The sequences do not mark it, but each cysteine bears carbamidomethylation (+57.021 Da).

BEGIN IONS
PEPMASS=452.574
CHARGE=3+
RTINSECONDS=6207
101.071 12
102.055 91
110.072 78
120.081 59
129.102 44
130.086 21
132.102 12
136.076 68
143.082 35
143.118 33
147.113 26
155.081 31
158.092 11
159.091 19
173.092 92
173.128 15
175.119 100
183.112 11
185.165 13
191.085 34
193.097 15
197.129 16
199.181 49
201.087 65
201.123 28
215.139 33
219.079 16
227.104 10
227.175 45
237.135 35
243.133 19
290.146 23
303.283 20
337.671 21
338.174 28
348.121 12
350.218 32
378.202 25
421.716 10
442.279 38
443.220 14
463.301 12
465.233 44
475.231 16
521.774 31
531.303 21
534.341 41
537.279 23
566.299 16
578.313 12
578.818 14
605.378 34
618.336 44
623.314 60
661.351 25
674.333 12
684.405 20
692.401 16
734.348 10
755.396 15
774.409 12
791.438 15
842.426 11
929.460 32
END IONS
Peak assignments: y1 at 175.119; a2 at 173.092; E immonium at 102.055; H immonium at 110.072; b2 at 201.087; y8^2+ at 465.233; y5 at 618.336; y8 at 929.460; y9^2+ at 521.774; y6^2+ at 378.202; y4 at 531.303; W immonium at 159.091; y6 at 755.396; y10^2+ M+1 at 578.818; y10^2+ at 578.313; y1-NH3 at 158.092; y7 at 842.426; y7^2+ at 421.716
Suggested sequence: AELLSSHSGLWR
Confidence in the match: secure, 99%
Mods: none; Elemental formula: C60H94N18O18; Theoretical neutral mass: 1354.6993 Da; Cleavages seen: 8 of 11; Residues the ladder does not order: A1-E2, G9-W11

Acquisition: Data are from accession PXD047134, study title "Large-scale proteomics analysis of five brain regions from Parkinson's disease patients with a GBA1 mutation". The sample under study is from Homo sapiens. Sample details: material: brain tissue; clinical group: control. Digested with trypsin. How were the spectra acquired? On Q Exactive HF, using HCD.